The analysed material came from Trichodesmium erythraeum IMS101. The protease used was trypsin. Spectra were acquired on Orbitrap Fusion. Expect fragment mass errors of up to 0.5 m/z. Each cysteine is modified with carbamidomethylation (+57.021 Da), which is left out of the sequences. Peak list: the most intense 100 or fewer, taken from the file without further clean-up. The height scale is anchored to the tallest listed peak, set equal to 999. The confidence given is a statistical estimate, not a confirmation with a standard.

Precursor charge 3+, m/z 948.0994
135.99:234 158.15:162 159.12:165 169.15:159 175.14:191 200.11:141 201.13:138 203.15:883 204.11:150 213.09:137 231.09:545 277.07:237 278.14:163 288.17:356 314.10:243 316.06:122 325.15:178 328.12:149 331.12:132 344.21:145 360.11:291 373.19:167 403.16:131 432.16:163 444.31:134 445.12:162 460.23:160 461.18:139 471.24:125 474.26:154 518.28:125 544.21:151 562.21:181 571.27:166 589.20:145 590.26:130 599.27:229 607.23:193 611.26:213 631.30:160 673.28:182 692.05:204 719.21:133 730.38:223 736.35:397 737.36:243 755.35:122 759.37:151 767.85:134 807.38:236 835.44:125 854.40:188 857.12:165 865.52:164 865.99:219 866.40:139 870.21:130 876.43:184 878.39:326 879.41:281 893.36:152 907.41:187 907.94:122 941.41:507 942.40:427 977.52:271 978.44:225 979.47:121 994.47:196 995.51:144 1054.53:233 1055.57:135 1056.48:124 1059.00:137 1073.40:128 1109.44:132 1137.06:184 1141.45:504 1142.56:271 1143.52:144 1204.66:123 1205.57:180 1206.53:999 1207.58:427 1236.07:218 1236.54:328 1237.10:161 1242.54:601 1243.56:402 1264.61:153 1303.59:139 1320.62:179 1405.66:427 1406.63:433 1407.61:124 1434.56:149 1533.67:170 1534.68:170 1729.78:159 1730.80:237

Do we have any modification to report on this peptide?
Yes, it has oxidation on M9.

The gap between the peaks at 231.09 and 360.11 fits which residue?
The peaks are 129.02 apart, matching glutamate (E) with residue mass 129.04.

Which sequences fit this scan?
MVEFSGWEM[Oxidation]PVQYTSISNEHEAVR (98%)

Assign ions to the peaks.
imm(Y) at 135.99, imm(W) at 159.12, y1 at 175.14, a2 at 203.15, b2-H2O at 213.09, b2 at 231.09, y3-NH3 at 328.12, b3 at 360.11, y8 2+ at 471.24, y4 at 474.26, y10 2+ or y15-H2O 3+ at 571.27, y5 at 611.26, b12 2+ at 719.21, y13 2+ at 767.85, y7 at 854.40, y15 2+ at 865.52, y8 at 941.41, y9 at 1054.53, y9 isotope at 1055.57, y10 at 1141.45, y10 isotope at 1142.56, y11 at 1242.54, y11 isotope at 1243.56, y12 at 1405.66, y12 isotope at 1406.63, y13 at 1533.67, y13 isotope at 1534.68, y15 at 1729.78

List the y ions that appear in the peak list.
y1, y4, y5, y7, y8, y9, y10, y11, y12, y13 and y15.